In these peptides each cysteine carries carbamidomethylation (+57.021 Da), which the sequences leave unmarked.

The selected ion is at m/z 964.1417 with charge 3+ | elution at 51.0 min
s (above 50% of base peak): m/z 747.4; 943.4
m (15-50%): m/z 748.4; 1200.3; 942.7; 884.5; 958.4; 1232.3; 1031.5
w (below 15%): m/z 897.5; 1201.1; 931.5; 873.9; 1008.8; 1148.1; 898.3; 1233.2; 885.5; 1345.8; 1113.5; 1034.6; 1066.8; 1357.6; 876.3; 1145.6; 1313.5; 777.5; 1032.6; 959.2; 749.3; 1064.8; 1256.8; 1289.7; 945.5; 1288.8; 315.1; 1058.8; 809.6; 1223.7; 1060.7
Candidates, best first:
1. VTNLSEDTREPDLM(+15.99)ELFHPFGAVTR [90%]
Modified residues: oxidation on M14
Calculated monoisotopic mass: 2889.3967 Da
Matched intensity: 50%
Bonds covered: 10 of 24
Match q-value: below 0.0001
Neutral mass: 2889.403 Da
Stretches of unproven order: V1-T2, S5-D7, T8-E10, P11-D12, L13-M14, E15-L16, P19-R25
Ions assigned: 315.1 (b3); 747.4 (y7); 748.4 (y7 iso1); 809.6 (b14++); 873.9 (b15++ or y15++); 884.5 (y8); 885.5 (y8 iso1); 897.5 (y23+++); 958.4 (prec-H2O+++); 1031.5 (y9); 1032.6 (y9 iso1); 1066.8 (y18++); 1145.6 (b10); 1232.3 (y21++); 1288.8 (y22++); 1345.8 (y23++); 1357.6 (b12)

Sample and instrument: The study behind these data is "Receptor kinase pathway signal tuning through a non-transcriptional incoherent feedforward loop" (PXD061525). Sample organism: Arabidopsis thaliana. The study asks how CLE45 peptide signalling through the receptor kinase BAM3 regulates its downstream effector MAKR5 in Arabidopsis vascular development. MAKR5-GFP was immunoprecipitated from wild-type or bam3-2 backgrounds after mock or CLE45 treatment in three experiments (roots, seedlings, VISUAL-assay cotyledons). Interactors and MAKR5 phosphorylation were analysed by LC-MS/MS. Conditions of this sample: treatment: CLE45 peptide; material: roots; dose: 20 nM; time: 3 h treatment; extract: anti-GFP immunoprecipitate, gel lane 15-250 kDa. Enzyme used for proteolysis: trypsin. Instrument = Orbitrap Fusion. Fragments were measured at unit resolution, so match them within 0.5 m/z.